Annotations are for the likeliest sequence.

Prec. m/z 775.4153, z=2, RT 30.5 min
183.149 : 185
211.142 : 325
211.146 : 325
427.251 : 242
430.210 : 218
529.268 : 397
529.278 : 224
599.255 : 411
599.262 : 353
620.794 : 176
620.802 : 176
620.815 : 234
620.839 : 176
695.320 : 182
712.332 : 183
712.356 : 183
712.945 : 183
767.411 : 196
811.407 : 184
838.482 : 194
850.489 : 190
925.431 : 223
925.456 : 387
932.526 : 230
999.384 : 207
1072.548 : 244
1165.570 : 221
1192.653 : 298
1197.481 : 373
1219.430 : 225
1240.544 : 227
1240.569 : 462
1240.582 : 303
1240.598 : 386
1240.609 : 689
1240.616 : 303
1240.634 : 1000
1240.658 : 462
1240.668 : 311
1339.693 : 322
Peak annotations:
599.26 → y7
712.33 → y8
811.41 → y9
925.46 → y10
1240.61 → y13
620.80 → y13++
1339.69 → y14
211.15 → b2
838.48 → b8
695.32 → y8-NH3
183.15 → a2
430.21 → int PAFN
529.28 → int PAFNV
Plausible peptides: {"LPVPAFNVINGGSHAG": "90%"}
Formula: C70H108N20O20
Calculated mass: 1548.8049 Da
Error: +7.2 ppm
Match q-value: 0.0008
Measured neutral mass: 1548.816 Da
Order taken from the database: L1-P2, P4-F6, N10-G16

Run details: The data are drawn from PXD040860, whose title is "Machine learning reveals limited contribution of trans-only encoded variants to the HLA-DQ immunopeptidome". This sample is of Homo sapiens origin. Prep note: protease digestion skipped. Data acquired on TripleTOF 5600.